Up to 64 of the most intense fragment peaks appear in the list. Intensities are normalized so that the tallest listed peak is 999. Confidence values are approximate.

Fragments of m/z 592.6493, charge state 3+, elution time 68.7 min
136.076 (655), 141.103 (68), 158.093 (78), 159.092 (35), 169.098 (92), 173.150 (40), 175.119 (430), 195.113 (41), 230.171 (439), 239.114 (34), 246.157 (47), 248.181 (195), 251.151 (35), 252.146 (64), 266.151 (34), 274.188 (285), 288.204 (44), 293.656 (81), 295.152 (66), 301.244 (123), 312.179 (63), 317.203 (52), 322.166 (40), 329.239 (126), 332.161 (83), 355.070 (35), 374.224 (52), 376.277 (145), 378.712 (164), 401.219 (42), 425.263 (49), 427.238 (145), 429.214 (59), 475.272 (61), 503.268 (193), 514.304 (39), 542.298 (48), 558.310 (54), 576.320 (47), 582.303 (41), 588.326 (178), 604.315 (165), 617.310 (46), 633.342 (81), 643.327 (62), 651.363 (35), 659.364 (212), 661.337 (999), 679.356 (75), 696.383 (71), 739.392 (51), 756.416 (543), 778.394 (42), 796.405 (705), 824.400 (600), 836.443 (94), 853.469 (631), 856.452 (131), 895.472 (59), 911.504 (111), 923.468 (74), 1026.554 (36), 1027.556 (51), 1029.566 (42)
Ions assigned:
b(5)+	661.337
a(6)+	796.405
imm(Y)	136.076
y(7)+	853.469
b(6)+	824.400
y(6)+	756.416
cleaved tag	230.171
y(1)+	175.119
y(5)+	659.364
b(3)+	503.268
y(4)+	588.326
b(4)+	604.315
y(6)++	378.712
y(7)++	427.238
y(7)-NH3+	836.443
internal PA	169.098
internal PAY	332.161
a(5)+	633.342
y(1)-NH3+	158.093
internal PPAYLH	679.356
b(7)+	923.468
internal PA-CO	141.103
y(2)-NH3+	295.152
y(2)+	312.179
b(5)-H2O+	643.327
a(3)+	475.272
a(7)+	895.472
internal PPAY	429.214
y(9)++	558.310
b(1)+	317.203
b(2)+	374.224
y(6)-NH3+	739.392
y(3)+	425.263
internal PPAYL	542.298
a(4)+	576.320
internal PAYLH	582.303
internal PP	195.113
internal LH	251.151
internal PPA	266.151
Candidate: (+229.16)-SGETGYVPPAYLHR (confidence 99%)
Mods: a TMT 6/10/11-plex tag on the N-terminus | Theoretical neutral mass: 1774.9205 Da | Error: +3.1 ppm | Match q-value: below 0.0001 | Source protein: NCK-interacting protein with SH3 domain (Nckipsd, Q9ESJ4) | Observed mass: 1774.926 Da

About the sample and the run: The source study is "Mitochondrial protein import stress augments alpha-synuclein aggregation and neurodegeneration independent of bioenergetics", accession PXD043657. The sample was taken from Mus musculus. The sample: material: spinal cord, Triton X-100 insoluble fraction; extract: 0.5% Triton X-100 insoluble fraction. Digested with trypsin. Tandem mass spectra were obtained on Orbitrap Fusion Lumos.